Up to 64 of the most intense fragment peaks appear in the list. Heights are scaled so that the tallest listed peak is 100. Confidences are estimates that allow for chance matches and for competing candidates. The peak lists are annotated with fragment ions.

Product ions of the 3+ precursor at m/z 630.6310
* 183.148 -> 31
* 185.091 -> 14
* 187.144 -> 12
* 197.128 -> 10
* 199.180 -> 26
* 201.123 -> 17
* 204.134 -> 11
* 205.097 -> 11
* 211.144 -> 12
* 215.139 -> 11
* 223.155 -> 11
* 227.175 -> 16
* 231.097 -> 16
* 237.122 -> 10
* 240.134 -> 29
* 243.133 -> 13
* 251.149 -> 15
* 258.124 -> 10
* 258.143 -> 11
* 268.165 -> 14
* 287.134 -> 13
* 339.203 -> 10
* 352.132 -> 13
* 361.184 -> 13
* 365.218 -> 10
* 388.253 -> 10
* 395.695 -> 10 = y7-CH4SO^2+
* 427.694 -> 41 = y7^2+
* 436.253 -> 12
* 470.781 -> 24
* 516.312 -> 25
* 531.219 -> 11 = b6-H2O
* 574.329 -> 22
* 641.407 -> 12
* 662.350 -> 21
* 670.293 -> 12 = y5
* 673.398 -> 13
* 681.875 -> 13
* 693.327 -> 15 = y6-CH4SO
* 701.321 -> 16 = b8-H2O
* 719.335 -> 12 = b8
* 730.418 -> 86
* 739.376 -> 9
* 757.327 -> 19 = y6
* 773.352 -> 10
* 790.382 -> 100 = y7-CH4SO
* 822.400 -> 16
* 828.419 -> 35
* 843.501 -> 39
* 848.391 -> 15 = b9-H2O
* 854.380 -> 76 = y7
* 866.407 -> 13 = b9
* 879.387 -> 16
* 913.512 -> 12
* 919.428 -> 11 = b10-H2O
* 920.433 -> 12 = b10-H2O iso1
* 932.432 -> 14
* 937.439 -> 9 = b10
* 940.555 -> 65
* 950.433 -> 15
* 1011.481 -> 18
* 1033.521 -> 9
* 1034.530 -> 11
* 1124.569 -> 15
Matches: {"TGGFEGIGFAVPSNM[Oxidation]AYR": 0.90}
Elemental formula: C84H124N22O26S | Monoisotopic mass: 1888.8778 Da | Precursor mass error: -3.5 ppm | Matched intensity: 30% | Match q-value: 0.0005 | Protein: Serine protease (CT1447, Q8KCH4) | Position in protein: 272-289
Looks chimeric with: FGM[Oxidation]PSITEAPLGVNATLR (3+, m/z 630.67): b2 205.097, b3 352.132, y5 574.329, y6 673.398, y7 730.418, y8 843.501, b8 879.387, y9 940.555, b9 950.433

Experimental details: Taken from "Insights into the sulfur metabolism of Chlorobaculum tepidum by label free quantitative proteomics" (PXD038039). The biological source of the sample is Chlorobaculum tepidum TLS. Conditions of this sample: material: whole cell lysate; time: 20 hours post incubation. Protease: trypsin. Note that fragmentation was by HCD.